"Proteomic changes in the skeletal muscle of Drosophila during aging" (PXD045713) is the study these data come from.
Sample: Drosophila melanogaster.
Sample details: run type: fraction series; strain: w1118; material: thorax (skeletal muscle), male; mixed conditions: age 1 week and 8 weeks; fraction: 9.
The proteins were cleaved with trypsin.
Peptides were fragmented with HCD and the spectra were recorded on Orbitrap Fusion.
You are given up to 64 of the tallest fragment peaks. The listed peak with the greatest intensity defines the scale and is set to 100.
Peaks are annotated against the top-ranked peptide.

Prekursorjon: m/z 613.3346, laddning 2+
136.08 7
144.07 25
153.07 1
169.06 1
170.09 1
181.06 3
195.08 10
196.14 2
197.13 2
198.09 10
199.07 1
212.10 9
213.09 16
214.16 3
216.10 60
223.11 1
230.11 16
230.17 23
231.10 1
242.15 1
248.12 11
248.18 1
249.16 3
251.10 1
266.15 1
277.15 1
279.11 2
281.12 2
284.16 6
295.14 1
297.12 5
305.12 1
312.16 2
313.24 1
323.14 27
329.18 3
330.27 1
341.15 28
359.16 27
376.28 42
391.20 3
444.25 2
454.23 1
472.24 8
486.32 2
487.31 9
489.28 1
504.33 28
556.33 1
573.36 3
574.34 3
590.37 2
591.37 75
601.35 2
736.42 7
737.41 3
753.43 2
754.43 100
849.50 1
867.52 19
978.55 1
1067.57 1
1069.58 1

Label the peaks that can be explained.
* 136.08 = imm Y
* 144.07 = b1
* 198.09 = internal SQ-H2O
* 213.09 = b2-H2O
* 214.16 = internal QI-CO
* 216.10 = internal SQ
* 223.11 = internal YS-CO
* 230.17 = tag ion
* 231.10 = b2
* 242.15 = internal QI
* 249.16 = internal IY-CO
* 251.10 = internal YS
* 277.15 = internal IY
* 329.18 = internal SQI
* 341.15 = b3-H2O
* 359.16 = b3
* 376.28 = y1
* 444.25 = a4
* 454.23 = b4-H2O
* 472.24 = b4
* 486.32 = y2-H2O
* 487.31 = y2-NH3
* 489.28 = y6-H2O^2
* 504.33 = y2
* 573.36 = y3-H2O
* 574.34 = y3-NH3
* 591.37 = y3
* 736.42 = y4-H2O
* 737.41 = y4-NH3
* 754.43 = y4
* 849.50 = y5-H2O
* 867.52 = y5
* 978.55 = y6-NH3

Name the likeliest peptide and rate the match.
{"(+42.01)-TSQIYSQK(+229.16)": 0.99}